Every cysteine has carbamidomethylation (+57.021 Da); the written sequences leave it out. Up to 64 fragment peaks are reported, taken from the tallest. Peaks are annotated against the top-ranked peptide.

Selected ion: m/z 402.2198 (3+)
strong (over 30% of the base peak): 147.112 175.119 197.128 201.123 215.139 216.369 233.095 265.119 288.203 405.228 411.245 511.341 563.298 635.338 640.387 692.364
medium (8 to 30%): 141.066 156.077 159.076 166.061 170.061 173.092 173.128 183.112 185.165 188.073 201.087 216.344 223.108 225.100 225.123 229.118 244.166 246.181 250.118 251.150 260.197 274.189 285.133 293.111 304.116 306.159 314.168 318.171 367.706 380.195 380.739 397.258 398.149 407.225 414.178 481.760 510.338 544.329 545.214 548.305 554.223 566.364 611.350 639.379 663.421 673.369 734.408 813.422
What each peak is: y1 175.119; y2 274.189; y3 411.245; y4 548.305; y5 635.338; y5(2+) 318.171; y6 734.408; y6(2+) 367.706; y8(2+) 481.760; b2-H2O 225.123; a2 215.139
Best match: ELDLVSHHVR, very strong
PTMs: none; Chemical formula: C52H85N17O16; Matched intensity: 21%; Bond coverage: 7 of 9; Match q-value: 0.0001; Source protein: Nucleobindin 2 (NUCB2, F6Q8A8); Order not shown by the fragments: E1-L2, D3-L4

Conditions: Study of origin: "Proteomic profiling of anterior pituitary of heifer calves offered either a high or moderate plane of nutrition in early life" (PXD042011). The sample comes from Bos taurus. The study asks how an enhanced plane of nutrition in early life affects the anterior pituitary proteome of heifer calves. Calves were fed a high or moderate plane of nutrition from 3 to 21 weeks of age. Anterior pituitary tissue was then harvested for label-free proteomics. Experimental condition: material: anterior pituitary; treatment: high plane of nutrition; time: 21 weeks of age. The peptides result from digestion with trypsin. Measured on Q Exactive HF (HCD).